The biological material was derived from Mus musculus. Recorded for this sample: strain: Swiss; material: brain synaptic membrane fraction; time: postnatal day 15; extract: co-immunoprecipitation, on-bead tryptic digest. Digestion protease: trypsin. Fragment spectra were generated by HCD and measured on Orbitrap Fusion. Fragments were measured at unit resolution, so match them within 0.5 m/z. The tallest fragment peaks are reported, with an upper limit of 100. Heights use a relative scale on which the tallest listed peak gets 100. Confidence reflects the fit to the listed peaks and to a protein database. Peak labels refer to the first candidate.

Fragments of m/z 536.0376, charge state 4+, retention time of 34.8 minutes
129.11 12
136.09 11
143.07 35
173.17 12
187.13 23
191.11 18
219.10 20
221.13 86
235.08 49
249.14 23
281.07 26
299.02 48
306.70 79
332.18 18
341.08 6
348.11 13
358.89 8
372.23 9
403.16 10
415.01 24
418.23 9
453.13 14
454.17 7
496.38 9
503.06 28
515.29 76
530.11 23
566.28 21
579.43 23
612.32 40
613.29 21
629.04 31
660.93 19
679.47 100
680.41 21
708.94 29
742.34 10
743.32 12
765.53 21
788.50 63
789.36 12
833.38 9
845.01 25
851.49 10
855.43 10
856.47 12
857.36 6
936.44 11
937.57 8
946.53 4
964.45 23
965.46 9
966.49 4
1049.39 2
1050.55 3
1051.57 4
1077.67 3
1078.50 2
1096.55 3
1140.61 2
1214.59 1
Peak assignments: {"y4": 418.23, "y5 +P": 515.29, "y6 +P": 612.32, "y6++": 306.70, "y13++": 660.93, "y16++ +PGT": 788.50, "y17++ +L": 845.01, "b2 +SM": 219.10, "b4 +PH": 453.13, "b5 +L": 566.28, "b6++ +P": 332.18, "b10+++": 358.89, "b12+++ +PA": 415.01, "b14++ +SS": 708.94, "b15++ +L": 765.53, "y11-NH3": 1050.55, "a2": 191.11, "y6 M+1": 613.29}
Shortlist:
* SMPHLPGTPRPASSLPPGSVR, 99%
Modifications: none; Elemental formula: C93H153N29O27S; Cleavages seen: 11 of 20; Protein: Ensconsin (Map7, O88735); Taxon: Mus musculus; Residues the ladder does not order: S1-M2, P3-H4, G7-T8, P9-R10, P11-A12, G18-R21